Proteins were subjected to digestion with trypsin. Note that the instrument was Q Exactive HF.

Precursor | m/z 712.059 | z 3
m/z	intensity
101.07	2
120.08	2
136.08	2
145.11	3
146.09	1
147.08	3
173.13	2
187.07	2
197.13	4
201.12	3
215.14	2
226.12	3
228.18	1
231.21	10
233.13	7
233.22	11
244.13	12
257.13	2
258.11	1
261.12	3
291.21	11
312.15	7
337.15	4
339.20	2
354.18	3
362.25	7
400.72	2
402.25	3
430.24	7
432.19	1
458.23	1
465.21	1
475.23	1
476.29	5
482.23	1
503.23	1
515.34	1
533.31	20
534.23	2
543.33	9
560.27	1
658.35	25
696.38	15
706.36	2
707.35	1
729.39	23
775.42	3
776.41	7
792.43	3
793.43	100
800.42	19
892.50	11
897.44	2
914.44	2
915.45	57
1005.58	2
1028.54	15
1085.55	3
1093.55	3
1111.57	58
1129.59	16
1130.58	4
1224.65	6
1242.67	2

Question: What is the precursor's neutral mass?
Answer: Using (m/z − 1.00728) × 3, the mass is 2133.155 Da.

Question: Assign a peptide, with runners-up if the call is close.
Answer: (+144.10)-DGLLDAADLTLVPYGNAK(+144.10)
Conf.: probable, 95%

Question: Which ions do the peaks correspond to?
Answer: y1 = 291.21, y2 = 362.25, y3 = 476.29, y4 = 533.31, y5 = 696.38, y6 = 793.43, y7 = 892.50, y8 = 1005.58, b3 = 430.24, b4 = 543.33, b5 = 658.35, b6 = 729.39, b7 = 800.42, b8 = 915.45, b9 = 1028.54, b11 = 1242.67, y6-NH3 = 776.41, b8-H2O = 897.44, b10-H2O = 1111.57, b11-H2O = 1224.65, a3 = 402.25, internal DA = 187.07, internal VP = 197.13, internal LT = 215.14, internal PY-CO = 233.13, internal DAA = 258.11, internal PY = 261.12, internal PYGN = 432.19, internal PYGNA = 503.23, imm(Y) = 136.08, whole tag = 145.11

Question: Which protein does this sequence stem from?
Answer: Gamma-interferon-inducible lysosomal thiol reductase (TRITD_4Bv1G118860, A0A9R0T8W1, Triticum turgidum), residues 63 to 80; number of other genes with the same peptide: 10.